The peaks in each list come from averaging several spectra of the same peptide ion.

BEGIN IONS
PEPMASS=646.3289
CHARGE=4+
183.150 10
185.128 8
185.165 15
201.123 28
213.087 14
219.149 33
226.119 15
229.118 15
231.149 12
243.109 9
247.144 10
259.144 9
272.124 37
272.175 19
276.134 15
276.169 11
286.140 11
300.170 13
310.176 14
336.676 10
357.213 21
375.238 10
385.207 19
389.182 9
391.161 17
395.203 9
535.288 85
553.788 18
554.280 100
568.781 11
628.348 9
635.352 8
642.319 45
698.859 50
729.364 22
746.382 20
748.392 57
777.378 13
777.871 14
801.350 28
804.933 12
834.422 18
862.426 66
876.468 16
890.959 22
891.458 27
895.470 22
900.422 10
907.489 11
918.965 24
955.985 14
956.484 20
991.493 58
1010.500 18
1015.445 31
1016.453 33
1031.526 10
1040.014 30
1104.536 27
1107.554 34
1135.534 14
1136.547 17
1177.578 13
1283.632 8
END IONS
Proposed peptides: {"KFVEGGQLGIFRN[Deamidated]GYWGHPQYK": 0.99}
PTMs: deamidation on N13
Molecular formula: C122H172N32O31
Cleavages seen: 12 of 21
Protein: Hydrogenase-1 large chain (hyaB, P0ACD8)
Organism: Escherichia coli
Residues whose order the peaks leave open: K1-F2, G5-Q7, G9-I10, F11-N13, G14-Y15, P19-Q20, Y21-K22
Peak labels:
mz,ion
310.176,y(2)
535.288,y(4)
336.676,y(5)²⁺
729.364,y(6)
1135.534,y(9)
777.378,y(12)²⁺
862.426,y(14)²⁺
918.965,y(15)²⁺
1040.014,y(18)²⁺
1104.536,y(19)²⁺
276.169,b(2)
375.238,b(3)
746.382,b(7)
834.422,b(15)²⁺
955.985,b(17)²⁺
259.144,b(2)-NH3
243.109,internal-GGQ
286.140,internal-VEG
389.182,internal-PQY
777.871,y(12)²⁺ isotope
956.484,b(17)²⁺ isotope
1136.547,y(9) isotope

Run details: Sampled organism(s): Escherichia coli. Fragmentation was carried out by HCD.